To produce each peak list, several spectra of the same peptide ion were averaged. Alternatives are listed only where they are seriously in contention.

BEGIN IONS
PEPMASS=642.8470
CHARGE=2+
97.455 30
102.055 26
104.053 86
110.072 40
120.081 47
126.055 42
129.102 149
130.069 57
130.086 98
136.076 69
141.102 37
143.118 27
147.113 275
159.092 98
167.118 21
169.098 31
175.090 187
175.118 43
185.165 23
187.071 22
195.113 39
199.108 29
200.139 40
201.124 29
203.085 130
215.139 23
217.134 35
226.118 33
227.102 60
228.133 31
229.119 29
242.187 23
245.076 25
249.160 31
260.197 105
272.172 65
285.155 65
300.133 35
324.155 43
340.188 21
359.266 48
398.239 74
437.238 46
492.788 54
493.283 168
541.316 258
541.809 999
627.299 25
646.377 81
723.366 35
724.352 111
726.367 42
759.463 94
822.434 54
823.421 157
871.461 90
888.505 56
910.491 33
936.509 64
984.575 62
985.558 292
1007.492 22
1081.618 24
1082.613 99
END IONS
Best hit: MAPPQ(deam)ISAEVLK
Confidence: secure, 99%
Lower-ranked matches: none close
Formula: C57H97N13O18S
Matched intensity: 63%
Order not shown by the fragments: M1-A2, S7-E9
Fragment matches: {"147.113": "y1", "260.197": "y2", "359.266": "y3", "646.377": "y6", "759.463": "y7", "888.505": "y8", "985.558": "y9", "493.283": "y9++", "1082.613": "y10", "541.809": "y10++", "203.085": "b2", "129.102": "y1-H2O", "130.086": "y1-NH3", "242.187": "y2-H2O", "1007.492": "b10-H2O", "175.090": "a2", "141.102": "int(AP-CO)", "167.118": "int(PP-CO)", "169.098": "int(AP)", "195.113": "int(PP)", "199.108": "int(PQ(deam)-CO)", "201.124": "int(IS)", "227.102": "int(PQ(deam))", "229.119": "int(EV)", "324.155": "int(PPQ(deam))", "340.188": "int(PQ(deam)I)", "437.238": "int(PPQ(deam)I)", "627.299": "int(PQ(deam)ISAE)", "102.055": "imm E", "104.053": "imm M"}

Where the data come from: Sample: Escherichia coli. Frag. method: HCD.